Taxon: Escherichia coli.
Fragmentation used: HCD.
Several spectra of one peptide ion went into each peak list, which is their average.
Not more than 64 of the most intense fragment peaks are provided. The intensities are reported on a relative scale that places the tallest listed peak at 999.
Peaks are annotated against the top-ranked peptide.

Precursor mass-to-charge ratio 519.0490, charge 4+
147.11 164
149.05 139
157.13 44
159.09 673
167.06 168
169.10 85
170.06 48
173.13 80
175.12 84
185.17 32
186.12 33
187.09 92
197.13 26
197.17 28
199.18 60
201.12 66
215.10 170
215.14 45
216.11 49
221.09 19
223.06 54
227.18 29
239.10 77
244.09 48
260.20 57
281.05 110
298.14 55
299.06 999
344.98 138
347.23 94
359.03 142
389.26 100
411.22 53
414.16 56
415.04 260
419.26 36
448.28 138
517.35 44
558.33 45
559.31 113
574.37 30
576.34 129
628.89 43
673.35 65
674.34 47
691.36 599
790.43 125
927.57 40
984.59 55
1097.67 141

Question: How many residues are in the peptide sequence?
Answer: 18 residues in total.

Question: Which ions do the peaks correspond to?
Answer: 147.11 y1 +K, 260.20 y2 +L, 347.23 y3 +S, 448.28 y4 +T, 576.34 y5 +Q, 691.36 y6 +D, 790.43 y7 +V, 389.26 b3 +KFI, 517.35 b4 +K, 927.57 b8, 1097.67 b10 +LG, 558.33 y5-H2O, 559.31 y5-NH3, 673.35 y6-H2O, 674.34 y6-NH3, 186.12 b3-H2O^2, 169.10 int. PA, 173.13 int. SL-CO, 199.18 int. LL-CO, 201.12 int. SL, 215.10 int. VD, 227.18 int. LL, 244.09 int. DQ, 298.14 int. PAE, 411.22 int. PAEL, 159.09 immonium W

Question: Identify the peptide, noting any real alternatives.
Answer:
  KFIKPAELLGWVDQTSLK	99%